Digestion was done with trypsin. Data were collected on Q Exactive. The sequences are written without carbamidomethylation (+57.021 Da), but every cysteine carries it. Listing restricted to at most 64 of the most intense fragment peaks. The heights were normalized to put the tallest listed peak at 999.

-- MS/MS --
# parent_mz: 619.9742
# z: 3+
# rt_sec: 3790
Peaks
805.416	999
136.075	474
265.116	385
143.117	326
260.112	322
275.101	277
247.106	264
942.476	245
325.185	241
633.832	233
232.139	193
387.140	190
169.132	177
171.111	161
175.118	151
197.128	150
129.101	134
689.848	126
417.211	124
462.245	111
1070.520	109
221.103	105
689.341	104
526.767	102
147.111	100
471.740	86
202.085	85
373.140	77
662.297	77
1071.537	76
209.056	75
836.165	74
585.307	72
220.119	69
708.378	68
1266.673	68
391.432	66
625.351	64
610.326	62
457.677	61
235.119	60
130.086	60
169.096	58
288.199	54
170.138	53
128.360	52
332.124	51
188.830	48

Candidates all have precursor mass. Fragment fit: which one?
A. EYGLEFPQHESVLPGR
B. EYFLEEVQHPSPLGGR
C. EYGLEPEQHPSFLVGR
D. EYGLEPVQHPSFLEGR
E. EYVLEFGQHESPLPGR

Option D, EYGLEPVQHPSFLEGR. Matching b and y ions: 4 for A, 2 for B, 5 for C, 10 for D and 2 for E.

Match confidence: 0.99
Explained peaks:
136.075  Y immonium
143.117  int. GL-CO
169.132  int. PV-CO
170.138  int. PV-CO M+1
171.111  int. GL
175.118  y1
197.128  int. PV
232.139  y2
235.119  int. HP
265.116  a2
275.101  b2-H2O
325.185  int. PVQ
332.124  b3-H2O
462.245  int. PVQH
471.740  y8^2
526.767  y9-H2O^2
585.307  y10^2
633.832  y11^2
689.341  y12-H2O^2
689.848  y12-NH3^2
708.378  y6
805.416  y7
942.476  y8
1070.520  y9
1266.673  y11